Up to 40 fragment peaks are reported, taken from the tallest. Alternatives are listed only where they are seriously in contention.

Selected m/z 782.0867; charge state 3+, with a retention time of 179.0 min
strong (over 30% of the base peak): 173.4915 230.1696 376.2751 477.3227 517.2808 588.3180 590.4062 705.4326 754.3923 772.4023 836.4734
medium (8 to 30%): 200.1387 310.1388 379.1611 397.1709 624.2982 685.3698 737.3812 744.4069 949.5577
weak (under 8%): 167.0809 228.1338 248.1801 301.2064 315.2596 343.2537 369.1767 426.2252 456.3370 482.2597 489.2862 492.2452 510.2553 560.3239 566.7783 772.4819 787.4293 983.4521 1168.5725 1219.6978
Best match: [+229.1629]-ASEAPSPPDSLNIMDITK[+229.1629]
Confidence: 99%
Not ruled out: none
Elemental formula: C96[13C]8H172N22[15N]2O34S; Mass error: -0.6 ppm; Share of listed intensity explained: 82%; Backbone bonds with an ion: 12 of 17
Fragment annotation: 200.1387: int(LN-CO), 228.1338: int(LN), 230.1696: cleaved tag, 301.2064: b1, 310.1388: int(PPD), 376.2751: y1, 397.1709: int(SPPD), 477.3227: y2, 489.2862: a3, 510.2553: int(PPDSL), 517.2808: b3, 560.3239: a4, 588.3180: b4, 590.4062: y3, 624.2982: int(PPDSLN), 685.3698: b5, 705.4326: y4, 744.4069: a6, 754.3923: b6-H2O, 772.4023: b6, 836.4734: y5, 949.5577: y6, 1168.5725: b10

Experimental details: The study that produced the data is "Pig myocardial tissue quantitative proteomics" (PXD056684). The sample was prepared from Sus scrofa domesticus. The proteins were cleaved with trypsin. MS2 spectra: HCD, acquired on Orbitrap Fusion.